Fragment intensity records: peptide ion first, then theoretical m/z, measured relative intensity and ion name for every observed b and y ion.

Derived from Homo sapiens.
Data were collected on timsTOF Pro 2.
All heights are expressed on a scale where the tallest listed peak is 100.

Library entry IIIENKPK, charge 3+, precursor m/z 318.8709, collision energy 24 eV
356.224 : 74 b6^2
364.719 : 95 y6^2
372.261 : 58 y3
486.303 : 68 y4
615.346 : 100 y5
728.430 : 76 y6

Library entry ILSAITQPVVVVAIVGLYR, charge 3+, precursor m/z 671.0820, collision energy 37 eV
314.207 : 8 b3
508.288 : 100 y4
607.356 : 86 y5
720.440 : 75 y6
727.435 : 38 b7
791.477 : 67 y7
814.001 : 70 y15^2
890.546 : 47 y8
923.556 : 53 b9
989.614 : 40 y9
1088.683 : 69 y10

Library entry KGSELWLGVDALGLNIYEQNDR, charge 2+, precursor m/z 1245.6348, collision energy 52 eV
515.282 : 100 b5
814.446 : 59 b7
824.353 : 27 y6
937.437 : 34 y7
970.536 : 35 b9
1051.480 : 56 y8
1221.586 : 16 y10
1326.705 : 43 b13
1334.670 : 29 y11
1439.789 : 30 b14
1619.802 : 30 y14
1666.916 : 26 b16
1676.824 : 20 y15

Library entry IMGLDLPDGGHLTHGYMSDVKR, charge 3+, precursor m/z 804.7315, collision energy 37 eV
245.132 : 15 b2
302.153 : 71 b3
415.237 : 15 b4
530.264 : 37 b5
546.766 : 24 y9^2
553.769 : 19 b11^2
604.341 : 10 y5
610.311 : 7 b12^2
643.348 : 14 b6
653.832 : 21 y11^2
729.364 : 17 b14^2
735.382 : 15 y6
757.875 : 16 b15^2
779.383 : 17 y14^2
836.897 : 20 y15^2
839.406 : 11 b16^2
885.423 : 100 y16^2
898.445 : 23 y7
941.965 : 45 y17^2
948.443 : 11 b18^2
955.467 : 20 y8
999.479 : 61 y18^2
1056.021 : 15 y19^2
1084.531 : 74 y20^2
1092.526 : 11 y9
1106.530 : 20 b11
1119.538 : 22 b21^2
1150.052 : 37 y21^2
1193.573 : 6 y10

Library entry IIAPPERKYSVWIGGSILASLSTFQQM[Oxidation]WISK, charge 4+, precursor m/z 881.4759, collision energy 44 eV
347.229 : 46 y3
453.282 : 18 b8^2
533.308 : 71 y4
542.268 : 100 y8^2
627.864 : 72 b11^2
680.344 : 62 y5
692.850 : 73 y11^2
736.366 : 55 y12^2
777.446 : 45 b13^2
777.462 : 33 b7
808.402 : 97 y6
828.427 : 44 y14^2
877.983 : 72 b16^2
928.485 : 67 y16^2
934.525 : 76 b17^2
936.461 : 96 y7
956.995 : 100 y17^2
991.067 : 43 b18^2
1026.586 : 69 b19^2
1070.102 : 72 b20^2
1083.529 : 58 y8
1170.160 : 52 b22^2
1184.577 : 83 y9
1184.622 : 42 y21^2
1220.684 : 55 b23^2
1254.720 : 47 b11
1271.609 : 61 y10

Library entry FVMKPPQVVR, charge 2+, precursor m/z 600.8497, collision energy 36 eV
598.367 : 8 y5
603.332 : 9 b5
695.420 : 100 y6
823.515 : 13 y7
954.555 : 13 y8